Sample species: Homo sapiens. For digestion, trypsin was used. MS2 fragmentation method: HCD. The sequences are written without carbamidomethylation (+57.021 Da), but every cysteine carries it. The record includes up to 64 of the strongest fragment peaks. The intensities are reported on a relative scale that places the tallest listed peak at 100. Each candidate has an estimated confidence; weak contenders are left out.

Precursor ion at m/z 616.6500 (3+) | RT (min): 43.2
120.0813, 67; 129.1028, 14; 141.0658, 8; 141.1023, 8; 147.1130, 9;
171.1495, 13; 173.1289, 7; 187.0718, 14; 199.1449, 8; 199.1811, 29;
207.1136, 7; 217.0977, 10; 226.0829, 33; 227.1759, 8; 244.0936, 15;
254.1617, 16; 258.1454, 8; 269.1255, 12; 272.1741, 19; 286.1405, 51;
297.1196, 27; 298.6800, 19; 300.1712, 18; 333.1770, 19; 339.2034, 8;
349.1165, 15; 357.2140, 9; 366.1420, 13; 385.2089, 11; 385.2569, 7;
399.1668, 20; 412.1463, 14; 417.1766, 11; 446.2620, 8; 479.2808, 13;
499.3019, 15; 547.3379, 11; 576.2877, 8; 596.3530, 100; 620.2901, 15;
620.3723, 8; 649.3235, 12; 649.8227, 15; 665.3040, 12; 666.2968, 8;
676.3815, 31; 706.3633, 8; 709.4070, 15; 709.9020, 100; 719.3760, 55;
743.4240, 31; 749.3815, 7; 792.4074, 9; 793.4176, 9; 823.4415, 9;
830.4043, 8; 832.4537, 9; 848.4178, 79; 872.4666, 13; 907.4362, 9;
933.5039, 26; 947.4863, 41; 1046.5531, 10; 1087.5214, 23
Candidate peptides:
  ENADPRPPVQ[Deamidated]FPNLPR, 90%
Modified residues: deamidation on Q10 | Calculated mass: 1846.9326 Da | Precursor mass error: -2.4 ppm | Share of listed intensity explained: 44% | Bonds covered: 8 of 15 | Measured neutral mass: 1846.928 Da | Order not fixed by the main ion series: E1-N2, A3-D4, P5-V9, P15-R16
Ion assignments: 120.0813 -> immonium F | 226.0829 -> b2-18 | 244.0936 -> b2 | 254.1617 -> y2-18 | 272.1741 -> y2 | 297.1196 -> b3-18 | 298.6800 -> y5(2+) | 385.2569 -> y3 | 412.1463 -> b4-18 | 499.3019 -> y4 | 547.3379 -> int. PRPPV | 596.3530 -> y5 | 665.3040 -> b6-18 | 676.3815 -> int. PRPPVQ[Deamidated] | 709.9020 -> y12(2+) | 743.4240 -> y6 | 872.4666 -> y7 | 1087.5214 -> b10-18